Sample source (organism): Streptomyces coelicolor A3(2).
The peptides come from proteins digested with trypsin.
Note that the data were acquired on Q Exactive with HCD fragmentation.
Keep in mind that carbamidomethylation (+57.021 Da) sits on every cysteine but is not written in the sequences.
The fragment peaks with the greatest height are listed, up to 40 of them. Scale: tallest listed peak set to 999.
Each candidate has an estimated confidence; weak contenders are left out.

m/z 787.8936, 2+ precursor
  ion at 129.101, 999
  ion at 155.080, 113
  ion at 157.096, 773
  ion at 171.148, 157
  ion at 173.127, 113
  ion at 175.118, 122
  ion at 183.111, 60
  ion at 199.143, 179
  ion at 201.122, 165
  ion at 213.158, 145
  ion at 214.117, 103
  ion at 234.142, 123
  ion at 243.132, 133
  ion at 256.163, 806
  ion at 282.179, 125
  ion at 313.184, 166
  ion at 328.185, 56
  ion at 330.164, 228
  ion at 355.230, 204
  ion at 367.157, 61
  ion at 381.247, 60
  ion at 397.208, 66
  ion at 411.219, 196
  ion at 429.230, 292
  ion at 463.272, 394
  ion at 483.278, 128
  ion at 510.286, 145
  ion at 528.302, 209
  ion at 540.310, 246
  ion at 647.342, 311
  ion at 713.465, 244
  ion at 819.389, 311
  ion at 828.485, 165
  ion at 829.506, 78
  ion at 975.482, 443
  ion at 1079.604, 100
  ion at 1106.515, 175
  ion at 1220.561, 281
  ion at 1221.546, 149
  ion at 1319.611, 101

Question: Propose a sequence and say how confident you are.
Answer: [Carbamyl]-IVVNMGVGDAARDSK, probability 0.85

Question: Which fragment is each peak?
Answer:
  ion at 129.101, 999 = a1
  ion at 155.080, 113 = unknown
  ion at 157.096, 773 = b1
  ion at 171.148, 157 = int(VV-CO)
  ion at 173.127, 113 = unknown
  ion at 175.118, 122 = unknown
  ion at 183.111, 60 = unknown
  ion at 199.143, 179 = int(VV)
  ion at 201.122, 165 = unknown
  ion at 213.158, 145 = unknown
  ion at 214.117, 103 = int(VN)
  ion at 234.142, 123 = y2
  ion at 243.132, 133 = unknown
  ion at 256.163, 806 = b2
  ion at 282.179, 125 = unknown
  ion at 313.184, 166 = int(VVN)
  ion at 328.185, 56 = unknown
  ion at 330.164, 228 = unknown
  ion at 355.230, 204 = b3
  ion at 367.157, 61 = unknown
  ion at 381.247, 60 = unknown
  ion at 397.208, 66 = unknown
  ion at 411.219, 196 = unknown
  ion at 429.230, 292 = unknown
  ion at 463.272, 394 = unknown
  ion at 483.278, 128 = unknown
  ion at 510.286, 145 = unknown
  ion at 528.302, 209 = unknown
  ion at 540.310, 246 = unknown
  ion at 647.342, 311 = y6
  ion at 713.465, 244 = unknown
  ion at 819.389, 311 = y8
  ion at 828.485, 165 = unknown
  ion at 829.506, 78 = unknown
  ion at 975.482, 443 = y10
  ion at 1079.604, 100 = unknown
  ion at 1106.515, 175 = y11
  ion at 1220.561, 281 = y12
  ion at 1221.546, 149 = unknown
  ion at 1319.611, 101 = unknown